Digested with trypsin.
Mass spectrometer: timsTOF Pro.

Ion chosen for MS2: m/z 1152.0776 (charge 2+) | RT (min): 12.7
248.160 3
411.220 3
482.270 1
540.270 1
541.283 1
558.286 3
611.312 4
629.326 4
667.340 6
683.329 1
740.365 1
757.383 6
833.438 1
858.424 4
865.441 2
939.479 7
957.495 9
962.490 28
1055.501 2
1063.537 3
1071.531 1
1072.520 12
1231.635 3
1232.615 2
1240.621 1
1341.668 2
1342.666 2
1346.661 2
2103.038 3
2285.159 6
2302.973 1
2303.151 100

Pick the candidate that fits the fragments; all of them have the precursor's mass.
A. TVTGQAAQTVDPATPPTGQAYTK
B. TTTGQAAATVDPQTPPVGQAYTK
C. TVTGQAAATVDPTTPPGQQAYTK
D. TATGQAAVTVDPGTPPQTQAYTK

Candidate A, TVTGQAAQTVDPATPPTGQAYTK. Matched b and y ions per candidate: 18 for A, 4 for B, 6 for C and 3 for D.

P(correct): 99%
Peak annotations:
2303.15  precursor
962.49  y9
1072.52  b11
957.50  b10
939.48  b10-H2O
667.34  y6
757.38  b8
858.42  b9
611.31  b7-H2O
629.33  b7
1231.64  y12
2103.04  y21
558.29  b6
411.22  y3
1063.54  y10
248.16  y2
1346.66  y13
865.44  y8
1342.67  b14 iso1
1055.50  b11-NH3
1341.67  b14
540.27  b6-H2O
482.27  y4
740.37  b8-NH3
1240.62  b13